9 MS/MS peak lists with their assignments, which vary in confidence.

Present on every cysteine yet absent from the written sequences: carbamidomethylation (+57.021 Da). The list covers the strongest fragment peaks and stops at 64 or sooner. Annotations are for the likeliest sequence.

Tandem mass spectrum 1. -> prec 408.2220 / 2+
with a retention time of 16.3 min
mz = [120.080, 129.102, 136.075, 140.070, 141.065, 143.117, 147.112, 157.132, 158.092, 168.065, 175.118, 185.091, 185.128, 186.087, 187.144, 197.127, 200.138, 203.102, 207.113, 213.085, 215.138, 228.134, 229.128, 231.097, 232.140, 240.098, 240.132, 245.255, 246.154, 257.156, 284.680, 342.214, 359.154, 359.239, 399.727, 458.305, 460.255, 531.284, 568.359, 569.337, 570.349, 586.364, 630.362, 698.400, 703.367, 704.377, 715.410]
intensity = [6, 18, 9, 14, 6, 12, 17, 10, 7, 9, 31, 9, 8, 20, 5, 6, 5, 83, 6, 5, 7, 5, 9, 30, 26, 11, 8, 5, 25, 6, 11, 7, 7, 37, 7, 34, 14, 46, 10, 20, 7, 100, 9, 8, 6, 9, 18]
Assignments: {"175.118": "y1", "232.140": "y2", "460.255": "y4", "531.284": "y5", "630.362": "y6", "186.087": "b3", "158.092": "a3"}
Putative peptide: GGAVALDGR (prob. 0.80); else another sequence or form (prob. 0.20)

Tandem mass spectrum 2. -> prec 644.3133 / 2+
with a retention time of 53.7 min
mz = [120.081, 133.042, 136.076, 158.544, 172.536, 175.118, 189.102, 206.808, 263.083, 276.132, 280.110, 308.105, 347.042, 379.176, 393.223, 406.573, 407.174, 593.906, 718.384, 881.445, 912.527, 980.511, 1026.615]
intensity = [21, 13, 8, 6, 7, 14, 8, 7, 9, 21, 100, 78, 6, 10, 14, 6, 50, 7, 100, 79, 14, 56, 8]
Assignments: none made
Putative peptide: not identified

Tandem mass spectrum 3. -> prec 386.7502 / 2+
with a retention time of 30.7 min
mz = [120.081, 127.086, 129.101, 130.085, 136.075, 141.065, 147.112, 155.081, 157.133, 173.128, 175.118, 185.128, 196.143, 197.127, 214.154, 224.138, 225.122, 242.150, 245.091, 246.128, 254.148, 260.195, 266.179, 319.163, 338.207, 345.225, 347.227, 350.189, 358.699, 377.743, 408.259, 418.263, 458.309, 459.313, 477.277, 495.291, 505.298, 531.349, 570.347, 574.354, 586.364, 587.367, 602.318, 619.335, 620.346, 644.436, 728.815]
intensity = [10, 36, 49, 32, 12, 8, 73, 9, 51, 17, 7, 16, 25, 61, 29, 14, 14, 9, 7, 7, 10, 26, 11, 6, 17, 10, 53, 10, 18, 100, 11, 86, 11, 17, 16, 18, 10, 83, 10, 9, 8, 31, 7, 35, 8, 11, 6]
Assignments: {"147.112": "y1", "260.195": "y2", "347.227": "y3", "418.263": "y4", "531.349": "y5", "266.179": "y5 2+", "644.436": "y6", "242.150": "b2", "129.101": "y1-H2O", "130.085": "y1-NH3", "224.138": "b2-H2O", "225.122": "b2-NH3", "338.207": "b3-NH3", "408.259": "b4-H2O", "495.291": "b5-H2O", "214.154": "a2", "377.743": "p-H2O 2+", "157.133": "LA-CO internal", "185.128": "LA internal"}
Putative peptide: QLLASLK (prob. 0.95)
Formula: C35H65N9O10
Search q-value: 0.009

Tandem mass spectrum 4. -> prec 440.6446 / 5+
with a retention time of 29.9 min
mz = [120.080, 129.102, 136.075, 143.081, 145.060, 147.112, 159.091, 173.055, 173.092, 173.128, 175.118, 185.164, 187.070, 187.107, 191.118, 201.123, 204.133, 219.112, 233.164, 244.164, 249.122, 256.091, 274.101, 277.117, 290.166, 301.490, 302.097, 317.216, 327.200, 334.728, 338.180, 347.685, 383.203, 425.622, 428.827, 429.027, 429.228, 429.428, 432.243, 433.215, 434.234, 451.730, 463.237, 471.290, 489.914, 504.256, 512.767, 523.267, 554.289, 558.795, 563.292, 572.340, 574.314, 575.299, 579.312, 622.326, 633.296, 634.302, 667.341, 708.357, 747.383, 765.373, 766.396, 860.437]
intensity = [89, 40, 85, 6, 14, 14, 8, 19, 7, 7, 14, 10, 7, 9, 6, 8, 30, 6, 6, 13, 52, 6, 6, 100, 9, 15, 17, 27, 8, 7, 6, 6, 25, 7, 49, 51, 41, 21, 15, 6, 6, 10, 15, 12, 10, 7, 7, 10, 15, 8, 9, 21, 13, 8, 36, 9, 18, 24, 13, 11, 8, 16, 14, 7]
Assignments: none made
Putative peptide: none found

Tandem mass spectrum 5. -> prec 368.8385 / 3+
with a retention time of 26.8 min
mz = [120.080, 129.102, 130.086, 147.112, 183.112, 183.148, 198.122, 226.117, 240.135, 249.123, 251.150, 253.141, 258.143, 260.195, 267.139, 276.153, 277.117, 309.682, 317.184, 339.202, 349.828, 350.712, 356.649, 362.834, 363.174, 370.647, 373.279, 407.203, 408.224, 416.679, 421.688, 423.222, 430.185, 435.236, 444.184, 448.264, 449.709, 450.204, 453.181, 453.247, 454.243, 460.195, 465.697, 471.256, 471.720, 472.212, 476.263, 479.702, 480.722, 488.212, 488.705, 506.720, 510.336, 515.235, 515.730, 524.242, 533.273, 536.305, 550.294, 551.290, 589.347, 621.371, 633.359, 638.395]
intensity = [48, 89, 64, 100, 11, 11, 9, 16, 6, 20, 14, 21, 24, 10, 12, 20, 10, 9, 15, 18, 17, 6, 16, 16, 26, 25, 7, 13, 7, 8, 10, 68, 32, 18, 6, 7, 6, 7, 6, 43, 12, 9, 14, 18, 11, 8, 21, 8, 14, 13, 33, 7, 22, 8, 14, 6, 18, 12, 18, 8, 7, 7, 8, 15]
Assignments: none made
Putative peptide: none found

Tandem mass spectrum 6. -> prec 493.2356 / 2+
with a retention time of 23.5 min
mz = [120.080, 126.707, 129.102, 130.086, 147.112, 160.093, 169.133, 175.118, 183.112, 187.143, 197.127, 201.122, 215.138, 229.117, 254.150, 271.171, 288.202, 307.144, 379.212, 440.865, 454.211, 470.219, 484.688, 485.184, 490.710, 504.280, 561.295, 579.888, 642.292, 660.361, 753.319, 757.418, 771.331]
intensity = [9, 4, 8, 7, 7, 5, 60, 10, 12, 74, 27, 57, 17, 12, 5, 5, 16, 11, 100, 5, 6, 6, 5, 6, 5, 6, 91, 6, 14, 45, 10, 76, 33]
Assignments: {"147.112": "y1", "307.144": "y2", "454.211": "y3", "642.292": "y5", "771.331": "y6", "215.138": "b2", "129.102": "y1-H2O", "130.086": "y1-NH3", "753.319": "y6-H2O", "197.127": "b2-H2O", "187.143": "a2", "120.080": "imm F"}
Putative peptide: TIETSFCK (prob. 0.90)
Formula: C42H68N10O15S
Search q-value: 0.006

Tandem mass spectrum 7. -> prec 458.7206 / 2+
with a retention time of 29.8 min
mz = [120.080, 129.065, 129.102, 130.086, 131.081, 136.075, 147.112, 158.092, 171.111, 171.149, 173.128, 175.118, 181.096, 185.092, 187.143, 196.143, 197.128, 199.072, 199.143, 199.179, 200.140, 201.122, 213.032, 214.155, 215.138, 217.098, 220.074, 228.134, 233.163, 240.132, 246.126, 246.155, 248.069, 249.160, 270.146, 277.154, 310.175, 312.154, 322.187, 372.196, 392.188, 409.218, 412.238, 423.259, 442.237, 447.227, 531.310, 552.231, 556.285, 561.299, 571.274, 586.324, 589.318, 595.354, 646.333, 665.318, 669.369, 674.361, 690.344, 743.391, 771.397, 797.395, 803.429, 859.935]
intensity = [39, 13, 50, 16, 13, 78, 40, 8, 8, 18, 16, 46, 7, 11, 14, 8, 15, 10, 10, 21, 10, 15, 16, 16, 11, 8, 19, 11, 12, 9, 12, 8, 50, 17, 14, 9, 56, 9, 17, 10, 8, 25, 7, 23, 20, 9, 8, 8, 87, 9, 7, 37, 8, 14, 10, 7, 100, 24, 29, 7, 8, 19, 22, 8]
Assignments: {"175.118": "y1", "246.155": "y2", "409.218": "y3", "556.285": "y4", "669.369": "y5", "248.069": "b2", "158.092": "y1-NH3", "392.188": "y3-NH3", "220.074": "a2", "120.080": "imm F", "136.075": "imm Y"}
Putative peptide: SCLFYAR (prob. 0.90)
Formula: C41H61N11O11S
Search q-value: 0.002

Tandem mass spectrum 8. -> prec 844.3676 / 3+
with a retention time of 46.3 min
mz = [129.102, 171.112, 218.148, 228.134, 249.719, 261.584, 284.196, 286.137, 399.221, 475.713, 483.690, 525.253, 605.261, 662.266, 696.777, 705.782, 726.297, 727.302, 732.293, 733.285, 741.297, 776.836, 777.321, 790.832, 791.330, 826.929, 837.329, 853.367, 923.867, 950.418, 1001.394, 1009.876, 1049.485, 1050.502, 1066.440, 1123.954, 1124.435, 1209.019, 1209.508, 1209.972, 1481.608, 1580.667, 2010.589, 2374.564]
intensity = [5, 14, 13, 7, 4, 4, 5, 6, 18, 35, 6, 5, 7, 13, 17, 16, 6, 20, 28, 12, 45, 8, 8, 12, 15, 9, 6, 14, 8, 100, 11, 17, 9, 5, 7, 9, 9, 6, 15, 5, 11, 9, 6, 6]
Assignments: none made
Putative peptide: not identified

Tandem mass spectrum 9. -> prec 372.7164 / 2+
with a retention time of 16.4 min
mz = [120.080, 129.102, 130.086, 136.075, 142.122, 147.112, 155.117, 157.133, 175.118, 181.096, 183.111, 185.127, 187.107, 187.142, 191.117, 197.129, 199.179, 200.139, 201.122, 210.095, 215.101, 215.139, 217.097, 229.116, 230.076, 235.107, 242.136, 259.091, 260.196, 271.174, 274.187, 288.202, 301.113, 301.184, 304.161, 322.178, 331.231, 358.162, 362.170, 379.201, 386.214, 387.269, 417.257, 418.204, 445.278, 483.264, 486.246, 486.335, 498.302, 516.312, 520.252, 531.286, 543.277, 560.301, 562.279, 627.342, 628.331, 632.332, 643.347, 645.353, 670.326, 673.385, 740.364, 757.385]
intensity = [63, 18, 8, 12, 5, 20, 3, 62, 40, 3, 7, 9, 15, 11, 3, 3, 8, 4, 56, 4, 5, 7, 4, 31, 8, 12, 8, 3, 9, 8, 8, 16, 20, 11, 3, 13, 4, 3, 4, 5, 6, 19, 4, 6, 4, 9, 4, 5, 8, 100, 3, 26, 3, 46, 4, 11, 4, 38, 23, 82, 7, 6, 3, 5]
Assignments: {"147.112": "y1", "260.196": "y2", "331.231": "y3", "445.278": "y4", "560.301": "y5", "673.385": "y6", "185.127": "b2", "129.102": "y1-H2O", "130.086": "y1-NH3", "543.277": "y5-NH3", "157.133": "a2"}
Putative peptide: AIDNALK (prob. 0.95)
Formula: C32H57N9O11
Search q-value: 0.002

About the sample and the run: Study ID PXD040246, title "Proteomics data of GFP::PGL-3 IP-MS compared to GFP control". Sampled organism(s): Caenorhabditis elegans. Experimental condition: material: embryos; treatment: heat stress (26 °C); extract: GFP-Trap immunoprecipitation. Protein digestion was performed with trypsin. The spectra come from Orbitrap Exploris 480, and fragmentation was by HCD.